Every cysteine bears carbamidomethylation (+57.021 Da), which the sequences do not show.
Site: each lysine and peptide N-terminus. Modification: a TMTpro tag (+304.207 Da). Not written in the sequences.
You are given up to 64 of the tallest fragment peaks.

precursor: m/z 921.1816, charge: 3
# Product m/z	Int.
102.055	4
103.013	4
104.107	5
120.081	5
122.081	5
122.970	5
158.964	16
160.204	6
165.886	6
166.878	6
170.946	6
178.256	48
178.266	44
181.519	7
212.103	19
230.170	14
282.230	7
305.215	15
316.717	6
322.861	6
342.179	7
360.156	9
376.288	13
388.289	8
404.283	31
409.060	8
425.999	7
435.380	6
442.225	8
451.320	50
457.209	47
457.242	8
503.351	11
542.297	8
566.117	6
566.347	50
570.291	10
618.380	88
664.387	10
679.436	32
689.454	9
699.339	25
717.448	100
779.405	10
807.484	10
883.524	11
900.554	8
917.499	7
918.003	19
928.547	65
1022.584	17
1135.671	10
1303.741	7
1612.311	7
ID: VVDVPNPPFDLELTNQLDK
How sure: 99%
PTMs: only the fixed ones
Calculated mass: 2760.5195 Da
Mass error: +1.3 ppm
Source protein: Isoform 2 of Neuronal cell adhesion molecule (Nrcam, Q810U4-2)
Species: Mus musculus
Residues whose order the peaks leave open: P5-N6, P7-E12, T14-N15
Fragment matches: 451.320 [y1], 566.347 [y2], 679.436 [y3], 807.484 [y4], 1022.584 [y6], 1135.671 [y7], 917.499 [y13++], 404.283 [b1], 503.351 [b2], 618.380 [b3], 717.448 [b4], 928.547 [b6], 376.288 [a1], 689.454 [a4], 900.554 [a6], 212.103 [int(PN)], 342.179 [int(PPF)], 360.156 [int(PFD)], 457.209 [int(PPFD)], 457.242 [int(LTNQ)], 570.291 [int(PPFDL)], 699.339 [int(PPFDLE)], 102.055 [immonium E], 120.081 [immonium F], 305.215 [intact tag]

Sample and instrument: The sample under study is from Mus musculus. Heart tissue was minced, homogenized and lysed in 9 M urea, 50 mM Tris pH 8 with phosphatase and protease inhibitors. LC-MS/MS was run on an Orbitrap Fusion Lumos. Enzymatic digestion was performed using trypsin. The instrument in this experiment was Orbitrap Fusion Lumos; ions were fragmented by HCD.